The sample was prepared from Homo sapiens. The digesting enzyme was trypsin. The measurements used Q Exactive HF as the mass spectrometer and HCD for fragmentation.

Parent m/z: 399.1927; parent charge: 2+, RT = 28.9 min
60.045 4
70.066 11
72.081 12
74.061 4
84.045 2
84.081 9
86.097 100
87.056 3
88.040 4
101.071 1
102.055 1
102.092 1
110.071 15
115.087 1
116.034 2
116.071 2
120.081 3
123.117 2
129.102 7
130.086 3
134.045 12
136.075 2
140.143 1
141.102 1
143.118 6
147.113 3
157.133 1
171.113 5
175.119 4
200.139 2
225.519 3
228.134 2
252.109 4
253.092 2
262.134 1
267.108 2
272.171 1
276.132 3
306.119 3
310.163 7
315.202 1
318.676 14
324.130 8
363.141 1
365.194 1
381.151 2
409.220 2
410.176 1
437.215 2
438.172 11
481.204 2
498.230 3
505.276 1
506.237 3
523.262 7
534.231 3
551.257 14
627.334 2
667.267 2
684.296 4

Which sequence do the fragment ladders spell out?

The precursor sits at m/z 399.1927 with charge 2+, so the neutral mass is 796.371 Da.

The y ladder begins at 19.018 (water plus a proton) and is read from the C-terminus:
y1 134.045: +115.027 = D
y 498.230: +364.185 = unidentified residues
y 684.296: +186.066 = a gap, perhaps W, or A + D, or E + G
Subtract the last y ion from the whole peptide (MH+): 113.08 = L/I

Beginning at a proton (1.007), read the b ions from the N-terminus:
b2 171.113: +170.106 = a gap, perhaps A + V, or G + L/I
b4 437.215: +266.102 = a gap, perhaps E + H
b5 551.257: +114.042 = N
Step from the last b ion to MH+ less water: 228.11 = a gap, perhaps D + L/I, or E + V, or M + P

Between the cleavages of b 171.113 and y 684.296, by the precursor mass: 57.02 = G
Between the cleavages of b 171.113 and y 498.230, by the precursor mass: 129.04 = E
Between the cleavages of b 437.215 and y 498.230, by the precursor mass: 137.06 = H
Between the cleavages of b 551.257 and y 134.045, by the precursor mass: 113.08 = L/I

Spectrum assigned to LGEHNID (calc. 796.372 Da). Telling L from I takes more than these masses.

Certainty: 0.98
Labelled peaks: y1 = 134.045 | y4 = 498.230 | y6 = 684.296 | b2 = 171.113 | b4 = 437.215 | b5 = 551.257 | b5(2+) = 276.132 | y1-18 = 116.034 | y4-17 = 481.204 | y6-17 = 667.267 | b5-17 = 534.231 | a2 = 143.118 | a4 = 409.220 | a5 = 523.262 | int. NI-28 = 200.139 | int. NI = 228.134 | int. HN = 252.109 | int. EH = 267.108 | int. GEH-18 = 306.119 | int. GEH = 324.130 | int. EHN-18 = 363.141 | int. HNI = 365.194 | int. EHN = 381.151 | int. GEHN = 438.172 | immonium E-18 = 84.045 | immonium L/I = 86.097 | immonium N = 87.056 | immonium D = 88.040 | immonium E = 102.055 | immonium H = 110.071